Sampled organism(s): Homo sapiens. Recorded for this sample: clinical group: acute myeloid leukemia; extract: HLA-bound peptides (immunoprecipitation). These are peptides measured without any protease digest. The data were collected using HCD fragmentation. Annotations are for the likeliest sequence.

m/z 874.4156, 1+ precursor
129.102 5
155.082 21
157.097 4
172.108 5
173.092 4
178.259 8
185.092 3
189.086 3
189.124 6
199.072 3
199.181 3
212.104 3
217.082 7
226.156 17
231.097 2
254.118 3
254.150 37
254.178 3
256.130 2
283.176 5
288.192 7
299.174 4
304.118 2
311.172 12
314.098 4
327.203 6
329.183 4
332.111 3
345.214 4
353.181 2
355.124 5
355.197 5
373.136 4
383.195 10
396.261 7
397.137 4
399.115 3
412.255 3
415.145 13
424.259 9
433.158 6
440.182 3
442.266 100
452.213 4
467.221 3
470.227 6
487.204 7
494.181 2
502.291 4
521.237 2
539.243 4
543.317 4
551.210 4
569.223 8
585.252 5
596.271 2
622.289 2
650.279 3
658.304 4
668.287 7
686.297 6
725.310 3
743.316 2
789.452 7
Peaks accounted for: 189.124: y2, 288.192: y3, 345.214: y4, 442.266: y5, 543.317: y6, 217.082: b2, 332.111: b3, 433.158: b4, 686.297: b7, 743.316: b8, 327.203: y4-18, 415.145: b4-18, 569.223: b6-18, 668.287: b7-18, 725.310: b8-18, 189.086: a2, 304.118: a3, 658.304: a7, 129.102: internal GV-28, 155.082: internal PG, 157.097: internal GV, 254.150: internal PGV, 256.130: internal TPG, 311.172: internal PGVG, 355.197: internal TPGV
Sequence: ESDTPGVGL
Probability: 0.99
Molecular formula: C36H59N9O16
Protein: Puratrophin-1 (PLEKHG4, Q58EX7)
Residues: 119-127
Neutral mass: 873.408 Da
Order not fixed by the main ion series: E1-S2